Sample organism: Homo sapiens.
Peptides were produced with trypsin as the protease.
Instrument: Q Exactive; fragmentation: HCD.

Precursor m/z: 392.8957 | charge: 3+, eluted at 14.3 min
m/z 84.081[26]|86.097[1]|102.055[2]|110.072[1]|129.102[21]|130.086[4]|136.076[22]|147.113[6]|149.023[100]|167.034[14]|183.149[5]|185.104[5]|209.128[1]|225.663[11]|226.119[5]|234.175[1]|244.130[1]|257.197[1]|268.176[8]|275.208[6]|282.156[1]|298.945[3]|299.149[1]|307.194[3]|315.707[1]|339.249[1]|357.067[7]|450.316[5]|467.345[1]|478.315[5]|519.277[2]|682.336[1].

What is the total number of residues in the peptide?
Residue count: 9.

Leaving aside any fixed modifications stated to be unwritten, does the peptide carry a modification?
None.

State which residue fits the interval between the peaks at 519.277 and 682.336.
Taking the difference yields 163.059, in agreement with tyrosine (Y), residue mass 163.063.

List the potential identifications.
KRPIYEDKK [99%]

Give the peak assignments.
84.081 is imm(K-NH3), 86.097 is imm(L/I), 102.055 is imm(E), 129.102 is y1-H2O, 130.086 is y1-NH3, 136.076 is imm(Y), 147.113 is y1, 257.197 is y2-H2O, 268.176 is b2-NH3, 275.208 is y2, 478.315 is b4-NH3, 519.277 is y4, 682.336 is y5